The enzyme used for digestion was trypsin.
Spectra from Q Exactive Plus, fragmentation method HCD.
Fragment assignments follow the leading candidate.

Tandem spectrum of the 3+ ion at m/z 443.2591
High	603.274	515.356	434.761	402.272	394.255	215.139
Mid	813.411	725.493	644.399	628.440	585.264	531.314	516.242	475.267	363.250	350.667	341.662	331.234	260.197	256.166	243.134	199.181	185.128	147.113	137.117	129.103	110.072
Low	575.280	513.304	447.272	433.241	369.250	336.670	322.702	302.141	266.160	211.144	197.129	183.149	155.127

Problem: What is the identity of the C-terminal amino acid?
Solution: K, that is, lysine.

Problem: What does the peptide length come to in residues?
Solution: Number of residues: 12.

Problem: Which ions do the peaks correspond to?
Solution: 603.274 = b(5), 515.356 = y(5), 402.272 = y(4), 813.411 = b(7), 350.667 = b(6)²⁺, 363.250 = y(7)²⁺, 585.264 = b(5)-H2O, 628.440 = y(6), 256.166 = int(IAA), 516.242 = b(4), 147.113 = y(1), 725.493 = y(7), 341.662 = b(6)-H2O²⁺, 331.234 = y(3), 129.103 = y(1)-H2O, 260.197 = y(2), 185.128 = int(IA), 183.149 = int(PL-CO), 211.144 = int(PL), 302.141 = b(5)²⁺, 369.250 = int(LIAA), 575.280 = a(5)

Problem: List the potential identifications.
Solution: TREESPLIAAIK
Conf.: secure, 99%

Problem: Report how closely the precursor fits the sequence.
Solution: From the calculated m/z, 443.2575, an error of +3.6 ppm follows.